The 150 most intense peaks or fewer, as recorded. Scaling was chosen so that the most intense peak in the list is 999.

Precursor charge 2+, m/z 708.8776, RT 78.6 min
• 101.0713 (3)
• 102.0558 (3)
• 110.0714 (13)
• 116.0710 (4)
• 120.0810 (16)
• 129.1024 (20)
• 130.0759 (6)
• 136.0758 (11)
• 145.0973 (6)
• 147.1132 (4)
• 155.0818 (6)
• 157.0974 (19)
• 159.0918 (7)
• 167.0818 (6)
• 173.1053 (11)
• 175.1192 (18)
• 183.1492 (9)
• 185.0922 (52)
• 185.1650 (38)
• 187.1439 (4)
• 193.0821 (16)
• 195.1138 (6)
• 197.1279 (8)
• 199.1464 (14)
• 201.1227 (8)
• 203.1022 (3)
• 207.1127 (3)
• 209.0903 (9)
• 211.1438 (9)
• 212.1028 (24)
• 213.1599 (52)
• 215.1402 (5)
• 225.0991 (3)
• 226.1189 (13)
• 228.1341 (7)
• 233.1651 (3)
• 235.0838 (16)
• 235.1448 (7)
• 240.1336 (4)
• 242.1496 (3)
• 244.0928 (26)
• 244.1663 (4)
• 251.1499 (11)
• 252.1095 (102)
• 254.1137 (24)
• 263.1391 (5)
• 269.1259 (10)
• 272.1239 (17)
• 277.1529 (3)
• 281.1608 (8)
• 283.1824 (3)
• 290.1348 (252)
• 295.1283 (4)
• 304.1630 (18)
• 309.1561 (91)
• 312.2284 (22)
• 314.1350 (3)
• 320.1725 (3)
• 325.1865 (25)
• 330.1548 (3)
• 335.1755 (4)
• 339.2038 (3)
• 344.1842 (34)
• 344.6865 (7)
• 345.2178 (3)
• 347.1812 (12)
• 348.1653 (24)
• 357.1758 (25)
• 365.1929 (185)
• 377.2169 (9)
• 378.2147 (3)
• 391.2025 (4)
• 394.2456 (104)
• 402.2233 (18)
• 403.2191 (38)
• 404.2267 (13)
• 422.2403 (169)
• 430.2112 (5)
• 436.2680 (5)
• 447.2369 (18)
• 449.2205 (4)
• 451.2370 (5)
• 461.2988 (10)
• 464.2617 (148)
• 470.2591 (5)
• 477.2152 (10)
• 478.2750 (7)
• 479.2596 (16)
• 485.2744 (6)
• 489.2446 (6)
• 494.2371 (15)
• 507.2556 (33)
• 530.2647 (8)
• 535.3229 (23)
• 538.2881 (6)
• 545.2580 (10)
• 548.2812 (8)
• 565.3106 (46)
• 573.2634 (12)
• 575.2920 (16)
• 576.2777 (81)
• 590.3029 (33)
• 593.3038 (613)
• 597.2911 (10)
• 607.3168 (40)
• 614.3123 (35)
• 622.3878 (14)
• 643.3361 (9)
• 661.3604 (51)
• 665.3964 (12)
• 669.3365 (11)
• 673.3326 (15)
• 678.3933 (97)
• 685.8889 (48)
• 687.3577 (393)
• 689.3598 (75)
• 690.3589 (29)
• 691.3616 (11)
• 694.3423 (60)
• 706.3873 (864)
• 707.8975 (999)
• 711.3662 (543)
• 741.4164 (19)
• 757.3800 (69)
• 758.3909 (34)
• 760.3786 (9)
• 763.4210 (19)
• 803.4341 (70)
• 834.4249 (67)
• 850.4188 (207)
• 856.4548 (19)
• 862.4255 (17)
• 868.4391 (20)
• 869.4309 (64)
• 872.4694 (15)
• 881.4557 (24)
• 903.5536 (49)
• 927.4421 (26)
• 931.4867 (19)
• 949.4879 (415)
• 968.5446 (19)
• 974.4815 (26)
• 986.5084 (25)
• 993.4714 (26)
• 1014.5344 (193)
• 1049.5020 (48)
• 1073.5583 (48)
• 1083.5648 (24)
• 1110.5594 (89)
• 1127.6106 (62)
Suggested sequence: NHLVEIPPNLPSS
Certainty: confident, 99%
Mass error: -0.2 ppm
Cleavages seen: 9 of 12
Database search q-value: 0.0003
Organism: Mus musculus
Peptide ends: one end was not made by the enzyme
Residues the ladder does not order: N1-H2, P8-N9
Assigned peaks:
- b6, 706.3873
- b5, 593.3038
- y7, 711.3662
- y3, 290.1348
- b9, 1014.5344
- b3, 365.1929
- internal IPPN, 422.2403
- b4, 464.2617
- b2, 252.1095
- a6, 678.3933
- internal PPN, 309.1561
- b5-17, 576.2777
- b6-17, 689.3598
- b7, 803.4341
- b10, 1127.6106
- y7-17, 694.3423
- internal PS, 185.0922
- internal LV, 213.1599
- a5, 565.3106
- y4, 403.2191
- internal LV-28, 185.1650
- y6, 614.3123
- b6-17 isotope, 690.3589
- internal PNL, 325.1865
- internal PN, 212.1028
- b3-17, 348.1653
- internal PS-28, 157.0974
- b7^2, 402.2233
- b4-17, 447.2369
- y3-18, 272.1239
- internal HLVE, 479.2596
- y2, 193.0821
- b2-17, 235.0838
- b5-18, 575.2920
- imm. H, 110.0714
- b3-18, 347.1812
- internal HL, 251.1499
- b6-17 2nd isotope, 691.3616
- y6-17, 597.2911
- y12-17^2, 643.3361
- internal IP-28, 183.1492
- internal IP, 211.1438
- internal NL, 228.1341
- internal PP, 195.1138
- internal PS-18, 167.0818
- a4, 436.2680
- imm. E, 102.0558

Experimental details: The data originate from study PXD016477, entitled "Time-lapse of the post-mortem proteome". This sample is of Mus musculus origin. This study follows the proteome of the mouse mandible (dentary) through post-mortem time to see which cellular pathways persist or change after death. Dentaries from adult male mice kept at 21 °C after death were collected at 1, 3, 6, 24, 96, 168 and 720 h post-mortem, with three or four dentaries per time point, and compared by label-free spectral counting. Dentaries cleaned, crushed, HCl-demineralised; pellet resuspended in ammonium bicarbonate/DTT/urea, trypsin digested; nano-LC C18 120 min gradient on Q Exactive, DDA top-10, label-free spectral counting. Recorded for this sample: strain: CBB6F1; material: mandible (dentary); genotype: wild type; treatment: post-mortem at 21 °C; time: 24 h post-mortem. The peptides come from proteins digested with trypsin. The instrument in this experiment was Q Exactive.